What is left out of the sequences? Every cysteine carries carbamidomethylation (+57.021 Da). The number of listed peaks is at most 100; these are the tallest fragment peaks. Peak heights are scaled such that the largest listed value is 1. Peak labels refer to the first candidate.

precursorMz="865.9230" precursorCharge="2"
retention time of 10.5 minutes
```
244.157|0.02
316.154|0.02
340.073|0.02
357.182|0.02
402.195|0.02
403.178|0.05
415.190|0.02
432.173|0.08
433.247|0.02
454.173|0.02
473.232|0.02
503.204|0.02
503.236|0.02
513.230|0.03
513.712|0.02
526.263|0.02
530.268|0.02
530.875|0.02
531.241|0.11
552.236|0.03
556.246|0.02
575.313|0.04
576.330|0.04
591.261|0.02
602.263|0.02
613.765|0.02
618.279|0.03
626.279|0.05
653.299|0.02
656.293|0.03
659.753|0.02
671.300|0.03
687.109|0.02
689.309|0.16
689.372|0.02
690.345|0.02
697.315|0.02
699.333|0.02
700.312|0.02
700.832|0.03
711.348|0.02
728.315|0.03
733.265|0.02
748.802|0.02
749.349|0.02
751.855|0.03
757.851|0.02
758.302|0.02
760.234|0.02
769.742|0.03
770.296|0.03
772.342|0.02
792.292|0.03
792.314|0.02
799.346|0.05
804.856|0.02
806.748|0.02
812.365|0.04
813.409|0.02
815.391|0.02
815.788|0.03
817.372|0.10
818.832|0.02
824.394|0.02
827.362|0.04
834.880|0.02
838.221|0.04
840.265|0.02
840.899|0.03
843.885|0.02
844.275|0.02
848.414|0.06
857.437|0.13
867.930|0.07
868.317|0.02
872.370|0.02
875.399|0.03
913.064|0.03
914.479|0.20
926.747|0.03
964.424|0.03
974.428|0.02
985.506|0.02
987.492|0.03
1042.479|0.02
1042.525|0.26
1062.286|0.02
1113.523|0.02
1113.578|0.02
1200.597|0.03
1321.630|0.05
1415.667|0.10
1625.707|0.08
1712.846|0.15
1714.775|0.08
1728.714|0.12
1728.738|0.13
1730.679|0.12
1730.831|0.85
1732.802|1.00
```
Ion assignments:
ion	m/z
y4	433.247
y6 +AA	575.313
y9 +PAN	857.437
y10 +G	914.479
y11 +A	985.506
y12 +G	1042.525
y13 +A	1113.578
y14 +S	1200.597
y16 +SQ	1415.667
b3 +VSE	316.154
b4 +S	403.178
b5 +Q	531.241
b6 +S	618.279
b7 +A	689.309
b9 +GA	817.372
b12 +GPA	1042.479
y16-H2O²⁺	699.333
b5-H2O	513.230
b7-H2O	671.300
b8-H2O	728.315
b9-H2O	799.346
parent	1730.831
internal SESQ	432.173
internal PANAAT	526.263
Sequence: VSESQSAGAGPANAATQGK (0.99)
Modified residues: none; Mass error: +4.8 ppm; Explained intensity: 42%; Backbone bonds with an ion: 11 of 18; Protein: PALM2-AKAP2 fusion protein (Pakap, O54931); Observed mass: 1729.831 Da; Residues the ladder does not order: V1-E3, P11-A12, T16-K19

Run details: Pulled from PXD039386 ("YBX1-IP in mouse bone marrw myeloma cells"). Sampled organism(s): Mus musculus. Experimental condition: material: bone marrow myeloma cells; treatment: immunoprecipitation with anti-YBX1 antibody; extract: YBX1 immunoprecipitate, in-gel trypsin digest. The proteins had been digested by trypsin. The instrument in this experiment was Q Exactive HF; ions were fragmented by CID.